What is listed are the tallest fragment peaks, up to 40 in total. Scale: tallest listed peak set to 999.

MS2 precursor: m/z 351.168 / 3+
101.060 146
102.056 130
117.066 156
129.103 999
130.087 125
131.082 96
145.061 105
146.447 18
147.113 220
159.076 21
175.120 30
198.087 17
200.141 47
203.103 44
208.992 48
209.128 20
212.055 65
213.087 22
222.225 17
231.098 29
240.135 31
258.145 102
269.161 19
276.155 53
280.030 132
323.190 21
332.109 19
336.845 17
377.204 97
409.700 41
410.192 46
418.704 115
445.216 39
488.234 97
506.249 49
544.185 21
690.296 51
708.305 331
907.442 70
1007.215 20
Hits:
1. GSAKSDETEK (99%)
Monoisotopic mass: 1050.4829 Da | Matched intensity: 84% | From protein: Phosphate acetyltransferase (pta, P39646) | Protein's organism: Bacillus subtilis | Measured neutral mass: 1050.482 Da | Residues the ladder does not order: G1-S2, S5-D6
Annotated peaks: 147.113 y1 | 276.155 y2 | 377.204 y3 | 506.249 y4 | 708.305 y6 | 418.704 y7^2 | 907.442 y8 | 145.061 b2 | 129.103 y1-H2O | 130.087 y1-NH3 | 258.145 y2-H2O | 488.234 y4-H2O | 690.296 y6-H2O | 409.700 y7-H2O^2 | 410.192 y7-NH3^2 | 445.216 y8-H2O^2 | 198.087 b3-H2O | 117.066 a2 | 131.082 SA-CO internal | 159.076 SA internal | 200.141 AK internal | 203.103 ET-CO internal | 213.087 ET-H2O internal | 231.098 ET internal | 332.109 SDE internal | 102.056 immonium E

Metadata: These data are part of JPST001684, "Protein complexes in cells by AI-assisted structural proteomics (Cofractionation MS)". Material from Bacillus subtilis subsp. subtilis str. 168 was analysed. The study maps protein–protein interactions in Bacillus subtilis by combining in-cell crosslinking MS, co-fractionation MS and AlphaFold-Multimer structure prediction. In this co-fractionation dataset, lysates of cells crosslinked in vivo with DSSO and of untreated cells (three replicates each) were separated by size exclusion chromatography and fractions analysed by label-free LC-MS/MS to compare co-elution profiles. Experimental condition: strain: 168. Digested with trypsin. The mass spectrometer was Q Exactive.